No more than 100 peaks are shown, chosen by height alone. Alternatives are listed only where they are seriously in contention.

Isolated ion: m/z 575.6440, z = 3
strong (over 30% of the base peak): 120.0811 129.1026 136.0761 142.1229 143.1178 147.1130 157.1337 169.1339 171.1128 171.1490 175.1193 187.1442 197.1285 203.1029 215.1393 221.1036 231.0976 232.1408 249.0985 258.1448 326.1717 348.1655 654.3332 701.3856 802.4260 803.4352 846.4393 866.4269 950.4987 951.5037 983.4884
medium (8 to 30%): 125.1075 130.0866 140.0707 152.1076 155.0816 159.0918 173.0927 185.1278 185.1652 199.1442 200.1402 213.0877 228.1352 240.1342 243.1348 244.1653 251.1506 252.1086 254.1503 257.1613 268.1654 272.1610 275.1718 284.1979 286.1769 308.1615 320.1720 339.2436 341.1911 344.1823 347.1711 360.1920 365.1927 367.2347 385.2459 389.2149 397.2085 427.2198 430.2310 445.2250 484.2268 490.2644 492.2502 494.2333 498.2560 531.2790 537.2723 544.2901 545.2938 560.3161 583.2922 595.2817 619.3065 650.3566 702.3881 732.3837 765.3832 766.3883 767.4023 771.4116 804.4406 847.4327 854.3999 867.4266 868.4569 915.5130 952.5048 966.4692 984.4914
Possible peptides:
1. ITEITAIHNIETNQK (confidence 0.99)
Elemental formula: C74H125N21O26
Matched intensity: 29%
Bond coverage: 10 of 14
Protein match: Membrane protein (PMI2647, B4EY15)
Protein positions: 206-220
Organism: Proteus mirabilis
Precursor neutral mass: 1723.910 Da
Annotated peaks: y1+ at 147.1130 | y2+ at 275.1718 | y3+ at 389.2149 | y4+ at 490.2644 | y5+ at 619.3065 | y6+ at 732.3837 | y7+ at 846.4393 | y8+ at 983.4884 | y8++ at 492.2502 | b2+ at 215.1393 | b3+ at 344.1823 | y1-H2O+ at 129.1026 | y1-NH3+ at 130.0866 | y2-H2O+ at 257.1613 | y2-NH3+ at 258.1448 | y8-NH3+ at 966.4692 | b2-H2O+ at 197.1285 | b3-H2O+ at 326.1717 | a2+ at 187.1442 | internal ITA-H2O at 268.1654 | internal ITA at 286.1769 | internal IHN at 365.1927 | internal HNIE at 494.2333 | y8+ iso1 at 984.4914
Apparently also in the isolation window: VALTGLTM(+15.99)AEK/2 at m/z 575.31, with b2+ at 171.1128 | b3+ at 284.1979 | b4+ at 385.2459 | y7+ at 765.3832 | b8+ at 803.4352 | y8+ at 866.4269

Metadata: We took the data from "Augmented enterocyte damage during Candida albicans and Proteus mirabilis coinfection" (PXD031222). Species listed for the study: Candida albicans and Proteus mirabilis HI4320. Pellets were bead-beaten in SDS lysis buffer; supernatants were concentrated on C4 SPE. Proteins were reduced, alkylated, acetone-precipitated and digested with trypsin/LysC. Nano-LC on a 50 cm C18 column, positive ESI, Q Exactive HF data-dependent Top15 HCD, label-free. Sample details: strain: HI4320; medium: KBM cell culture medium; treatment: none (unconditioned medium); time: 5 h. The digest was prepared with trypsin. Note that the instrument was Q Exactive HF.